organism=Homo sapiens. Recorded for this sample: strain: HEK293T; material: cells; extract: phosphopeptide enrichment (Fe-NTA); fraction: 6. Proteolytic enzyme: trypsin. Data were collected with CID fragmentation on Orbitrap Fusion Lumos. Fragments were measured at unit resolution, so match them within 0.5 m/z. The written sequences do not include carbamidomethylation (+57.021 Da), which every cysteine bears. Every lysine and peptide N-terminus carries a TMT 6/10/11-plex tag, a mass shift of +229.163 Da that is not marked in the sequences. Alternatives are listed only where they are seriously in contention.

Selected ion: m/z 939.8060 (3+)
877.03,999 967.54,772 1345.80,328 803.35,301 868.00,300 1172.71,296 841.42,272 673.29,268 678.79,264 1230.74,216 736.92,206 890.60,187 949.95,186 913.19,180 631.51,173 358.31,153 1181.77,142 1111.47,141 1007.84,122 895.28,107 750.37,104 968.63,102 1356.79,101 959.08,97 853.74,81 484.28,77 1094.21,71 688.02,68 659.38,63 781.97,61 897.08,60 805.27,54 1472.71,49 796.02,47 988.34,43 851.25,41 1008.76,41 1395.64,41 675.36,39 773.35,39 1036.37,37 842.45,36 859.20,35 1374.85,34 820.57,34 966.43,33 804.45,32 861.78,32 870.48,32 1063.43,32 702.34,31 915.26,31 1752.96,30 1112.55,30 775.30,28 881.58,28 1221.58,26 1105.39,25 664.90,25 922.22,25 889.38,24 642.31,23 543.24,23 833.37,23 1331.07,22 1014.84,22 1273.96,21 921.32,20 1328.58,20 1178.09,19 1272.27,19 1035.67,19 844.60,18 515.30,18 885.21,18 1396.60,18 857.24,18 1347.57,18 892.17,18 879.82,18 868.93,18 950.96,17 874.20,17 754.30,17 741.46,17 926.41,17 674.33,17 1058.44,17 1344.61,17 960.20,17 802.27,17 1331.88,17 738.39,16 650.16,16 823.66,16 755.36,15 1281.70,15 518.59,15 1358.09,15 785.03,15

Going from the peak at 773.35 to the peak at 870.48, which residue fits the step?
Spacing 97.13 -> proline (P), residue mass 97.05.

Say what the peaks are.
631.51: y4
702.34: y5 +A
773.35: y6 +A
870.48: y7 +P
967.54: y8 +P
1472.71: y13
736.92: y13^2
1007.84: y18^2
1230.74: y22^2
675.36: b4
803.35: b5 +Q
1111.47: b8 +PPN
1345.80: b10 +PH
673.29: b10^2
750.37: b12^2 +PG
1374.85: y13-H3PO4
688.02: y13-H3PO4^2
959.08: y18-H3PO4^2
1181.77: y22-H3PO4^2
1752.96: b15-H3PO4
877.03: b15-H3PO4^2
1172.71: b22-H3PO4^2
358.31: b1 or y1-H2O
853.74: y15^2 or y7-NH3
804.45: b5+i
968.63: y8+i
1112.55: b8+i

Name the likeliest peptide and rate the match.
QPGYQPPNPHPGPSS(ph)PPAAPASK
Est. probability: 0.90
Close rivals: QPGYQPPNPHPGPS(ph)SPPAAPASK, 0.10
The fragments leave the site open.

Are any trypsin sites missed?
No.

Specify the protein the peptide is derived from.
Ribonuclease P protein subunit p25 (RPP25, Q9BUL9), residues 148 to 170.